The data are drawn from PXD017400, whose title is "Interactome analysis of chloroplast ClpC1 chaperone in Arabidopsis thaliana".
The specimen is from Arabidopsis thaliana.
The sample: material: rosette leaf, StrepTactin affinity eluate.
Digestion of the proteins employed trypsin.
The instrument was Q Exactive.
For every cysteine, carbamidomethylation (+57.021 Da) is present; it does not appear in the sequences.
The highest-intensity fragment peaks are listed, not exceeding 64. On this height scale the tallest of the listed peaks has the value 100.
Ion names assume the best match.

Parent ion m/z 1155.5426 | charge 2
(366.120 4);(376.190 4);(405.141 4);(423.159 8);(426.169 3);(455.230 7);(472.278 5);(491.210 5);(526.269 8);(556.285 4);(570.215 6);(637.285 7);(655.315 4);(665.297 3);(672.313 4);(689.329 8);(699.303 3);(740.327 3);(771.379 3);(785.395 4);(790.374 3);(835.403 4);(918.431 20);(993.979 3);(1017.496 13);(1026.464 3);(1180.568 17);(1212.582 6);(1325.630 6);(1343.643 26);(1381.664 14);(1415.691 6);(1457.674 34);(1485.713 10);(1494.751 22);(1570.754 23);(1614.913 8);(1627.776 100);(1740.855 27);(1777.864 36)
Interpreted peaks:
455.230  y4
526.269  y5 +A
689.329  y6 +Y
918.431  y8 +TQ
1017.496  y9 +V
1180.568  y10 +Y
1343.643  y11 +Y
672.313  y11²⁺
1457.674  y12 +N
1570.754  y13 +L
1627.776  y14 +G
1740.855  y15 +L
423.159  b4
570.215  b5 +F
740.327  b7 +LG
1325.630  y11-H2O
405.141  b4-H2O
665.297  b6-H2O
835.403  b8-H2O
376.190  internal-DFL
426.169  internal-YDF
Assignment: GSYDFLGLNYYVTQYAHALD
P(correct): 0.99
Modified residues: none
Mass error: +2.8 ppm
Share of listed intensity explained: 69%
Cleavages seen: 12 of 19
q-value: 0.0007